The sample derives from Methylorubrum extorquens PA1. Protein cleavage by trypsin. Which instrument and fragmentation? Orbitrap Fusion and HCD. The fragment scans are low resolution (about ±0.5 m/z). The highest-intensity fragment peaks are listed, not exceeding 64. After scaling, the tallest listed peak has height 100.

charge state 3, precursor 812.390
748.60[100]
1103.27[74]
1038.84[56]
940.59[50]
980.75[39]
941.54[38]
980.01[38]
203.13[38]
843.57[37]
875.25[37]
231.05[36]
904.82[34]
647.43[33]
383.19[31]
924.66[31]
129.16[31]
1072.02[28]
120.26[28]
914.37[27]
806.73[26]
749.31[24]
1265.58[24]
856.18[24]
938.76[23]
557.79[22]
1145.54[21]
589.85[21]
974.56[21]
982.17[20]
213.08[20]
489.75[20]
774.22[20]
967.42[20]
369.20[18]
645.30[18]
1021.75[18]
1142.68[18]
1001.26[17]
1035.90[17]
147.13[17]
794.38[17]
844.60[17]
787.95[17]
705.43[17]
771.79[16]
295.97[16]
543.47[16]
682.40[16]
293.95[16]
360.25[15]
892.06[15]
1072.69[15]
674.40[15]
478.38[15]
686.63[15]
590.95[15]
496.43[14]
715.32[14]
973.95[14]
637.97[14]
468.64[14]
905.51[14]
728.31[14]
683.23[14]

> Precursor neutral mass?
It comes to 2434.148 Da, via (m/z − 1.00728) × 3.

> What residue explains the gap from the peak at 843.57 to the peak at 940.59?
Between the peaks lies a gap of 97.02, matching proline (P), for which the residue mass is 97.05.

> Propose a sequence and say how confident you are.
TEEEVVRHPTDSDPFSMLAFK
Confidence: 0.99
Close rivals: n/a

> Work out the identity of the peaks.
b(13)++ = 748.60 | y(19)++ = 1103.27 | y(18)++ = 1038.84 | y(8) = 940.59 | b(8) = 980.75 | y(8) M+1 = 941.54 | a(2) = 203.13 | y(7) = 843.57 | y(15)++ = 875.25 | b(2) = 231.05 | b(11)++ = 647.43 | y(16)++ = 924.66 | y(1)-H2O = 129.16 | immonium F = 120.26 | b(16)++ = 914.37 | prec-H2O+++ = 806.73 | b(10)++ = 589.85 | b(2)-H2O = 213.08 | y(10) = 1142.68 | y(1) = 147.13 | y(7) M+1 = 844.60 | b(14)-H2O++ or y(14)-H2O++ = 787.95 | b(3) = 360.25 | y(4) = 478.38 | y(17)++ = 973.95 | y(13)++ = 728.31